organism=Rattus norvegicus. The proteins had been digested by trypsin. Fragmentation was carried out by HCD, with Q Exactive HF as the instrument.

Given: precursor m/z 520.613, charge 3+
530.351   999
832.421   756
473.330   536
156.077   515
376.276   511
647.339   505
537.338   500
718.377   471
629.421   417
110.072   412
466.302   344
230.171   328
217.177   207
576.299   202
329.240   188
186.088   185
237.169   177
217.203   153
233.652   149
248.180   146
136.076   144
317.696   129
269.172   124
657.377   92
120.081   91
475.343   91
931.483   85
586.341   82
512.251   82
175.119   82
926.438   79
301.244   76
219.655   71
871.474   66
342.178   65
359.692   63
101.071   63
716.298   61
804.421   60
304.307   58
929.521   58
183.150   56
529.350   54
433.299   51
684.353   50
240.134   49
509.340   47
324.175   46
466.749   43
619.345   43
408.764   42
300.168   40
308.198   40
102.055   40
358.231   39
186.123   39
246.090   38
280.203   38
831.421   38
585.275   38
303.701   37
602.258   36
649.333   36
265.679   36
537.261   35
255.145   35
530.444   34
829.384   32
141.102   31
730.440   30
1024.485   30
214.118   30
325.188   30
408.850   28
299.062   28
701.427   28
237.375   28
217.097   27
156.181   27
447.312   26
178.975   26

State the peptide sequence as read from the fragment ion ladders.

The precursor m/z of 520.613 at charge 3+ translates to a neutral mass of 1558.817 Da.

With water plus a proton (19.018) as the starting point, the y ladder from the C-terminus reads:
y1 156.077: +137.059 = H
y2 255.145: +99.068 = V
y3 342.178: +87.033 = S
y5 602.258: +260.080 = maybe E + M; order not shown
y6 716.298: +114.040 = N
y7 829.384: +113.086 = L/I
y8 926.438: +97.054 = P
Delta mass, final y ion to intact peptide (MH+): 633.39 = residues not identified by this step

b ions, from the N-terminus, starting at a proton (1.007):
b1 329.240: +328.233 = V with the terminal +229.16
b2 466.302: +137.062 = H
b3 537.338: +71.036 = A

From b 537.338, y 926.438 and the neutral mass: 97.06 = P

Combined: [TMT6plex]-VHAPPLN<gap 260.080>SVH. These steps give only the mass of each gap. L is written for L/I.

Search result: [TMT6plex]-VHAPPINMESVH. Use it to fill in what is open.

260.080 Da is ME, whose residues add up to 260.083.
Its calculated mass is 1558.813 Da, and the precursor gives 1558.817.

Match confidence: 0.99
Explained peaks: 156.077 [y1], 537.338 [b3], 110.072 [immonium H], 466.302 [b2], 230.171 [whole tag], 329.240 [b1], 233.652 [b2^2], 317.696 [b4^2], 269.172 [b3^2], 512.251 [y9^2], 926.438 [y8], 301.244 [a1], 342.178 [y3], 716.298 [y6], 509.340 [a3], 308.198 [PPI internal], 102.055 [immonium E], 585.275 [PINME internal], 602.258 [y5], 255.145 [y2], 829.384 [y7], 325.188 [PIN internal]